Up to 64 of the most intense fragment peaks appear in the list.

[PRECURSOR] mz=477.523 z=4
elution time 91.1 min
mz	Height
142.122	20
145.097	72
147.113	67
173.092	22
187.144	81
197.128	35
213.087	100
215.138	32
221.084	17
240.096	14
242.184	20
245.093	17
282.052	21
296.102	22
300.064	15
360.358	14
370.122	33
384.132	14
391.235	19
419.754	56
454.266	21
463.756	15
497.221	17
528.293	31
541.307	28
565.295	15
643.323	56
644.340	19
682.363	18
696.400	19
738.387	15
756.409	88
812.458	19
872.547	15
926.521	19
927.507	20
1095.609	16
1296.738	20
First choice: ITAPDLKELGIIDHMIK - 99%
Theoretical neutral mass: 1906.0598 Da; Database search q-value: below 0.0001; From protein: Acetyl-coenzyme A carboxylase carboxyl transferase subunit alpha (accA, O34847); Organism: Bacillus subtilis; Neutral mass: 1906.063 Da
Fragment ions:
- y1+ +K, 147.113
- y3+ +MI, 391.235
- y4+ +H, 528.293
- y5+ +D, 643.323
- y6+ +I, 756.409
- y8+ +GI, 926.521
- y8++, 463.756
- y11+ +KEL, 1296.738
- y14+++ +PDL, 541.307
- b2+ +IT, 215.138
- y2-H2O+, 242.184
- y6-H2O+, 738.387
- y12-H2O++, 696.400
- b2-H2O+, 197.128
- a2+, 187.144
- int TA-CO, 145.097
- int TA, 173.092
- int PD, 213.087
- int DHM, 384.132
- int PDLK, 454.266
- int IDHM, 497.221

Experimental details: Organisms in this study: Escherichia coli and Bacillus subtilis subsp. subtilis 6051-HGW. Recorded for this sample: strain: ATCC 6051; material: cells; medium: Bacillus minimal medium with glucose; treatment: glucose-2-13C labeling; dose: 0% 13C2 glucose (natural abundance). Peptides were generated by digestion with trypsin. Measured on Q Exactive Plus (HCD).